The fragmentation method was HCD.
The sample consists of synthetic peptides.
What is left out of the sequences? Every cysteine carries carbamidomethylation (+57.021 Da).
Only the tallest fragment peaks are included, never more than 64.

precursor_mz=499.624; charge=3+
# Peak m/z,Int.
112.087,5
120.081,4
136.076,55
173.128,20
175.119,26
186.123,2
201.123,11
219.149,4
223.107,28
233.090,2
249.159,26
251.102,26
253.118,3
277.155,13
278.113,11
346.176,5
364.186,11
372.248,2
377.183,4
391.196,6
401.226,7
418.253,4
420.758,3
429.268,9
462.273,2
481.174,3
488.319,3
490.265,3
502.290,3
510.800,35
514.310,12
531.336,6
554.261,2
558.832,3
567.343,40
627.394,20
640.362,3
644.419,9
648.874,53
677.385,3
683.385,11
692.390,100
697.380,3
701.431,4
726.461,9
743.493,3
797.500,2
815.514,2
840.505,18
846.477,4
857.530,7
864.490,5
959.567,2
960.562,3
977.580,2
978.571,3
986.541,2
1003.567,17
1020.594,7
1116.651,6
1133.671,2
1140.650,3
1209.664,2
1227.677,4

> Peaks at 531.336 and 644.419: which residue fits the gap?
The interval measures 113.083 and matches leucine or isoleucine (L/I), residue mass 113.084.

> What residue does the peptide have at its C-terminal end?
Arginine (R)

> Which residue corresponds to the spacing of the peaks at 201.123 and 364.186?
The residue mass of tyrosine (Y) is 163.063, which matches the gap of 163.063.

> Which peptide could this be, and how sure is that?
ISYLYNVLLSRR
Estimated probability: 0.99
Other possibilities: none

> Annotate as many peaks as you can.
y1 175.119
y3 418.253
y4 531.336
y5 644.419
y6 743.493
y6++ 372.248
y7 857.530
y7++ 429.268
y8 1020.594
y8++ 510.800
y9 1133.671
y9++ 567.343
y10++ 648.874
y11++ 692.390
b2 201.123
b3 364.186
y3-NH3 401.226
y4-NH3 514.310
y5-NH3 627.394
y6-NH3 726.461
y7-NH3 840.505
y7-NH3++ 420.758
y8-NH3 1003.567
y8-NH3++ 502.290
y9-NH3 1116.651
y9-NH3++ 558.832
y10-NH3++ 640.362
y11-H2O++ 683.385
b3-H2O 346.176
a2 173.128
int(SY-CO) 223.107
int(SY-H2O) 233.090
int(YL-CO) 249.159
int(SY) 251.102
int(YL) 277.155
int(YN) 278.113
int(YNV) 377.183
int(LYN) 391.196
int(LYNV) 490.265
int(YLYN) 554.261
Imm-R-NH3 112.087
Imm-Y 136.076

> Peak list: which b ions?
b2 and b3.

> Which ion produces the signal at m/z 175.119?
The annotation at m/z 175.119 is y1, which stands for the last residue (R), charge 1+.

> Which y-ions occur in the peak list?
y1, y3, y4, y5, y6, y7, y8, y9, y10 and y11.